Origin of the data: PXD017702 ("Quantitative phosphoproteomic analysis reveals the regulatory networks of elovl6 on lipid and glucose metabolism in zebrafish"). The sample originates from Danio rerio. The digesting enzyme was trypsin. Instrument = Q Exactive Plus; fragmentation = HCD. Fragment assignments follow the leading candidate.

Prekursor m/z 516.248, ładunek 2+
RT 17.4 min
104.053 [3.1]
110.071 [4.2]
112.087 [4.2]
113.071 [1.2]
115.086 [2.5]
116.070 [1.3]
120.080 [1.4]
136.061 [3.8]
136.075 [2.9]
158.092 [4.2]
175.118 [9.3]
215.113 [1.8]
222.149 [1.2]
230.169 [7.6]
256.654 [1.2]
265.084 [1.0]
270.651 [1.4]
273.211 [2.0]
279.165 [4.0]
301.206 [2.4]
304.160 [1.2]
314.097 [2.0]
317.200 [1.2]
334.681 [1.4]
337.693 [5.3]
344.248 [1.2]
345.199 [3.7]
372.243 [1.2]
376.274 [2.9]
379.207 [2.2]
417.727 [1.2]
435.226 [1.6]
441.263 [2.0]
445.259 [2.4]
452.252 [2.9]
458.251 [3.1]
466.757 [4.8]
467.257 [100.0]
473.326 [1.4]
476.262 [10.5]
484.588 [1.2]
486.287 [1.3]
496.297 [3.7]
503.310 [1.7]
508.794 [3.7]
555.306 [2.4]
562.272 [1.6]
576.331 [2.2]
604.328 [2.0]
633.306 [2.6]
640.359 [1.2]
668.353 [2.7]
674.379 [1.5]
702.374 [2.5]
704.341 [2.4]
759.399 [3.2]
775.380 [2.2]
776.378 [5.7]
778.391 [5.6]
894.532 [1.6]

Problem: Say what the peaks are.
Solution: [(175.118, "y1 +R"), (379.207, "y3 +FG"), (301.206, "b1 +[TMT6plex]-A"), (372.243, "b2 +A"), (486.287, "b4 +GG"), (158.092, "y1-NH3"), (215.113, "y2-NH3"), (562.272, "y6-H3PO4"), (633.306, "y7-H3PO4"), (555.306, "b5-H3PO4"), (702.374, "b6-H3PO4"), (759.399, "b7-H3PO4"), (273.211, "a1"), (344.248, "a2"), (467.257, "p-H3PO4++"), (112.087, "immonium R-NH3"), (120.080, "immonium F"), (230.169, "intact tag")]

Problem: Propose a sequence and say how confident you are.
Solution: [TMT6plex]-AAGGS[Phospho]FGR - 0.99

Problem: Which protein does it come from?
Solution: ATPase inhibitor A, mitochondrial (atp5if1a, A3KNL5), residues 41 to 48.

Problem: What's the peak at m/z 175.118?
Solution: The peak at m/z 175.118 is the ion y1, which here means the last residue (R), charge 1+.